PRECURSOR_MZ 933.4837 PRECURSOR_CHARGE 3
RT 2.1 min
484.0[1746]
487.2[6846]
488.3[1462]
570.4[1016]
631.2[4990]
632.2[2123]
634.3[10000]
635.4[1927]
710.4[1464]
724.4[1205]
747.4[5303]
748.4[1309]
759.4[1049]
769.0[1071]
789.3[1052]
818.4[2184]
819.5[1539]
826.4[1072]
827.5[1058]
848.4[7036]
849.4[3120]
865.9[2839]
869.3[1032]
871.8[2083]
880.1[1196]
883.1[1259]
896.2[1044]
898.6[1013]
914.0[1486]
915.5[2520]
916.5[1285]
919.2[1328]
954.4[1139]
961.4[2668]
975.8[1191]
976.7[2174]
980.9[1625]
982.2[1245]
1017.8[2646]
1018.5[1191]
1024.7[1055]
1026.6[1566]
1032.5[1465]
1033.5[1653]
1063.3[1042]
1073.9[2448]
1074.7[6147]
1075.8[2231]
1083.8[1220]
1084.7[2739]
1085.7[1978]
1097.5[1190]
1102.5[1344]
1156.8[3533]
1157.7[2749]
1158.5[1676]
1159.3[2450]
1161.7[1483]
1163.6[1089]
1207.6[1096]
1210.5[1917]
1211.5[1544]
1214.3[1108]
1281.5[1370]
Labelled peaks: {"y5": 487.2, "y5 isotope": 488.3, "b6": 631.2, "b6 isotope": 632.2, "y6": 634.3, "y6 isotope": 635.4, "y7": 747.4, "y7 isotope": 748.4, "y14^2": 759.4, "y8": 848.4, "y8 isotope": 849.4, "y9": 961.4, "b20^2": 1026.6, "y10": 1032.5, "y21^2": 1084.7, "b11": 1097.5, "b22^2": 1156.8, "y11": 1161.7, "b12": 1210.5, "b12 isotope": 1211.5, "b13": 1281.5}
Best candidate: GEPAEFPVNGVIAGWIEALTLM(ox)PVGSK
Estimated probability: 0.99
Mods: oxidation on M22 | Molecular formula: C128H200N30O38S | Error: -2.4 ppm | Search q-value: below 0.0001 | Order not fixed by the main ion series: G1-F6, P7-V11, G14-I16, P23-K27

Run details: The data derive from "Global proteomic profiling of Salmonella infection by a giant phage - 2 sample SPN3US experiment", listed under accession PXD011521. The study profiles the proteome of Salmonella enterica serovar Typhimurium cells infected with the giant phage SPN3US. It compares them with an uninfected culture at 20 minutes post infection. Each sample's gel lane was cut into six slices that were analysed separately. The enzyme used for digestion was trypsin. Tandem mass spectra were obtained on LTQ Orbitrap Velos. Fragments were measured at unit resolution, so match them within 0.5 m/z.